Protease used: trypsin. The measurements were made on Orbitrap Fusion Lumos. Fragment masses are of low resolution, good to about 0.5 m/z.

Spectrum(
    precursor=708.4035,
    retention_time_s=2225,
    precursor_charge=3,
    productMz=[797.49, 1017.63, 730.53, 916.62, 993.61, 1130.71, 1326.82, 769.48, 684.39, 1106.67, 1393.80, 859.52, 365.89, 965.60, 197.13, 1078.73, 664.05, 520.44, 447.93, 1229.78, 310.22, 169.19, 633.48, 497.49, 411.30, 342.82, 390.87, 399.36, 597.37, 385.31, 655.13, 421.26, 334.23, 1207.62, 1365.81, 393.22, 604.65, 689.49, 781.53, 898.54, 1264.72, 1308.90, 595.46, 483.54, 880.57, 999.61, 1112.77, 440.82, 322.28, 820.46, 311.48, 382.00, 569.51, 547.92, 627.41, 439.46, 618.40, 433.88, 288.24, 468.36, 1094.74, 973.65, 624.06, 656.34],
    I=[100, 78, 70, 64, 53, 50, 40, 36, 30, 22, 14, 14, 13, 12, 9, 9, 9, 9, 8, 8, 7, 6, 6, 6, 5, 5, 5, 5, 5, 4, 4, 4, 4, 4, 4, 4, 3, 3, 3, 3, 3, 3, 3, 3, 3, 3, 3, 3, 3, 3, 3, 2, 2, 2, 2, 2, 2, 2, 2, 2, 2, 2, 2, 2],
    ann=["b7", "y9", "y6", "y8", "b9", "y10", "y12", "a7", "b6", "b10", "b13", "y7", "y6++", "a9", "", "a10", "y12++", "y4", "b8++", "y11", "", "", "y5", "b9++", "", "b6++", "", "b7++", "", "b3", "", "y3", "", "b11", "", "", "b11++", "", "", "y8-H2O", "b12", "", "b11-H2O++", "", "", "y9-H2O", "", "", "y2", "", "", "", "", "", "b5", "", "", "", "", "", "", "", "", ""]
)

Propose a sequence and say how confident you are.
{"IRDNQGIPVITGEPIVVFR": "99%"}